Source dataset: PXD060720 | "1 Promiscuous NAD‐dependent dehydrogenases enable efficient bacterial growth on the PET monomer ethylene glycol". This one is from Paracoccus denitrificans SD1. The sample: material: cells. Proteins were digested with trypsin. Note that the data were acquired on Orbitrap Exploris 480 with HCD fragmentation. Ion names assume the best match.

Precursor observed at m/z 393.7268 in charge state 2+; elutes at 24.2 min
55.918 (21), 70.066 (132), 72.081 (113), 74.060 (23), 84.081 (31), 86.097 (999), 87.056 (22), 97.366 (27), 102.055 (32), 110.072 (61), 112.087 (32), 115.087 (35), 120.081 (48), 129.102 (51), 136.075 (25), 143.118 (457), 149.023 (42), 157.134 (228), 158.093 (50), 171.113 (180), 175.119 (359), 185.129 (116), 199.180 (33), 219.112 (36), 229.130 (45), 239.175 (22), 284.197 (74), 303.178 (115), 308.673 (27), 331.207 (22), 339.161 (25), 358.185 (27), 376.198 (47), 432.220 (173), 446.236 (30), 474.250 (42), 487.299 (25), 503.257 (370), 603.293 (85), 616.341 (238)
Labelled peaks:
  175.119 y(1)
  303.178 y(3)
  432.220 y(4)
  503.257 y(5)
  616.341 y(6)
  308.673 y(6)^2
  171.113 b(2)
  284.197 b(3)
  158.093 y(1)-17
  229.130 y(2)-17
  143.118 a(2)
  157.134 int(LA-28)
  185.129 int(LA)
  86.097 imm L/I
  102.055 imm E
  112.087 imm R-17
Peptide: GLLAEGAR
Confidence: secure
Formula: C33H59N11O11 | Calculated mass: 785.4396 Da | Matched intensity: 77% | Bond coverage: 5 of 7 | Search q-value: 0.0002 | From protein: Ribosomal RNA small subunit methyltransferase A (rsmA, A1B0G4) | Protein positions: 64-71 | Organism: Paracoccus denitrificans